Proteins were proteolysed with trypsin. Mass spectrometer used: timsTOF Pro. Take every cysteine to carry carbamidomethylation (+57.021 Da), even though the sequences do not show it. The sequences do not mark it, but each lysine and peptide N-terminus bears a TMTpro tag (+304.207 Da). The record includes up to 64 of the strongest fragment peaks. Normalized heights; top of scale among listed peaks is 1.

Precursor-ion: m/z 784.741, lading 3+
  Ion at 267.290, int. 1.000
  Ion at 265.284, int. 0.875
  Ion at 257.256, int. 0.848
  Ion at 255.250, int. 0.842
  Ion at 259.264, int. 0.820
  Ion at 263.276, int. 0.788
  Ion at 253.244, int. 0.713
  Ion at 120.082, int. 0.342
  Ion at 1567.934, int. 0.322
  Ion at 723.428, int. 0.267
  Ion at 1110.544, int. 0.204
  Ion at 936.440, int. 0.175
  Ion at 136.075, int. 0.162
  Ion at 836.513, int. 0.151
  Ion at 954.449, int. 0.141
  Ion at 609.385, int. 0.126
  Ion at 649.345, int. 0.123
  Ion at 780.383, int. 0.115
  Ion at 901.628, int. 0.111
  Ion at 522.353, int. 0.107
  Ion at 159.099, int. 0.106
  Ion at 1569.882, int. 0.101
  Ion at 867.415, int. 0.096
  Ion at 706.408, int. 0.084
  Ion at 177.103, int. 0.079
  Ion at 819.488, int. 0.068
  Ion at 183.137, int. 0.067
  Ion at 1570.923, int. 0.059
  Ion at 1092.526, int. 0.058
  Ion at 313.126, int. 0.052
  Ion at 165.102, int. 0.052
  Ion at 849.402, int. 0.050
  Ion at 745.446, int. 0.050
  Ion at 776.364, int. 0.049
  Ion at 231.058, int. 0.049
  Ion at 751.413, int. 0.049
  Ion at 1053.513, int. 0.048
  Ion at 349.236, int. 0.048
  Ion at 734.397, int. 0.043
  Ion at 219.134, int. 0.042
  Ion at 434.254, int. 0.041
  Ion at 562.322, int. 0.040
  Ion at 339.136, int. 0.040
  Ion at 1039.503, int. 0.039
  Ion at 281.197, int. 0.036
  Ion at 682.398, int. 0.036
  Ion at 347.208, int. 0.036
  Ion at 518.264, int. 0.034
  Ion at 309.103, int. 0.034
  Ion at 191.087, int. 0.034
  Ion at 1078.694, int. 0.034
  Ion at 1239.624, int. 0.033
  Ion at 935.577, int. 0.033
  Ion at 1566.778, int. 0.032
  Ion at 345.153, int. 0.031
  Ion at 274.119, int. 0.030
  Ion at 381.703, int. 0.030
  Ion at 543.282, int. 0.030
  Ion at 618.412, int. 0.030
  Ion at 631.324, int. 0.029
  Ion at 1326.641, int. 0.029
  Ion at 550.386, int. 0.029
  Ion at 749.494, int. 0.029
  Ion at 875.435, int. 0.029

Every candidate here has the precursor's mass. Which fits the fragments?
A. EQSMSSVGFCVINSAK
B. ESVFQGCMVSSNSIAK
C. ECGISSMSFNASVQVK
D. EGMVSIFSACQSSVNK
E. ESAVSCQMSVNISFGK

EQSMSSVGFCVINSAK, choice A.

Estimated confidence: 99%
Assigned peaks: {"120.082": "immonium F", "434.254": "b1", "522.353": "y2", "609.385": "y3", "649.345": "b3", "706.408": "y4-NH3", "723.428": "y4", "734.397": "y11-H2O++", "780.383": "b4", "819.488": "y5-NH3", "836.513": "y5", "849.402": "b5-H2O", "867.415": "b5", "935.577": "y6", "936.440": "b6-H2O", "954.449": "b6", "1053.513": "b7", "1092.526": "b8-H2O", "1110.544": "b8"}